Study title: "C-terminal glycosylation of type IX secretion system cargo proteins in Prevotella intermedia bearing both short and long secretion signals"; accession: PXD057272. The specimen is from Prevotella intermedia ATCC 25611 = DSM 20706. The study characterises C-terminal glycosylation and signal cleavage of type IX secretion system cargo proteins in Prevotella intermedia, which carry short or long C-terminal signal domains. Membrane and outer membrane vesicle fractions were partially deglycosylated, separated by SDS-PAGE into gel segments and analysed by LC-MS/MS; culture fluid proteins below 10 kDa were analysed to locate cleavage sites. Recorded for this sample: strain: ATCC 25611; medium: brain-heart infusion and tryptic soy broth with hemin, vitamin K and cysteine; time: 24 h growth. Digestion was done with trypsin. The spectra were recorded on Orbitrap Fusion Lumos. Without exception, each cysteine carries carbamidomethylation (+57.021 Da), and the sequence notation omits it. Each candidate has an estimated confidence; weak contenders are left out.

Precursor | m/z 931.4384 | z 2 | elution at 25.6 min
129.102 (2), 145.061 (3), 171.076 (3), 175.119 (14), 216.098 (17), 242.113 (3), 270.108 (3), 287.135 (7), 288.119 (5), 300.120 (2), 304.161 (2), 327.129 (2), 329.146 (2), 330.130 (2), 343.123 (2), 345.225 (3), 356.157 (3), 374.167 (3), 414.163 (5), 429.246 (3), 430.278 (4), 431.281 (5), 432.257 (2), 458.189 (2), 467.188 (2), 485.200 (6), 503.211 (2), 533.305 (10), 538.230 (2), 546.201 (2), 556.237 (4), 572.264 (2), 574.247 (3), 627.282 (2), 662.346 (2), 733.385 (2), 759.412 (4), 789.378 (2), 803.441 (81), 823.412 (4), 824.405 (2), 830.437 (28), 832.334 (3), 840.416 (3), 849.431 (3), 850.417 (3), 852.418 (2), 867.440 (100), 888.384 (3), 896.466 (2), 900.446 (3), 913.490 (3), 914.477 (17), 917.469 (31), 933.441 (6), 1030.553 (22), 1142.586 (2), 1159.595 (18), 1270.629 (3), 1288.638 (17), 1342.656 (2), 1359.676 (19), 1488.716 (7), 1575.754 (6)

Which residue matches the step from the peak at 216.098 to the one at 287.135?
A residue mass of 71.037, that of alanine (A), matches the observed gap of 71.037.

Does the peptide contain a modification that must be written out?
The answer is no.

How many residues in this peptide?
It contains 18 residues.

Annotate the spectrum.
b2 at 145.061, y1 at 175.119, b3 at 216.098, internal-ASE-18 at 270.108, b4 at 287.135, internal-ASE at 288.119, y2 at 304.161, internal-EAE at 330.130, b5-18 at 356.157, b5 at 374.167, y3 at 432.257, b6-18 at 485.200, b6 at 503.211, y4 at 533.305, b7-18 at 556.237, b7 at 574.247, y5 at 662.346, y6 at 733.385, y7 at 830.437, b9 at 832.334, y16-18^2+ at 850.417, y8-17 at 900.446, y8 at 917.469, y9 at 1030.553, y10 at 1159.595, y11-18 at 1270.629, y11 at 1288.638, y12-17 at 1342.656, y12 at 1359.676, y13 at 1488.716, y14 at 1575.754

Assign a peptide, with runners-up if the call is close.
SGAASEAEELSPAETKER [99%]

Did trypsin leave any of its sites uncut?
1 missed, following K16.

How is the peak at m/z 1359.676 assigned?
m/z 1359.676 is due to y12, that is, the last 12 residues (AEELSPAETKER), charge 1+.

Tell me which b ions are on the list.
b2, b3, b4, b5, b6, b7 and b9.

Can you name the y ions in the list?
y1, y2, y3, y4, y5, y6, y7, y8, y9, y10, y11, y12, y13 and y14.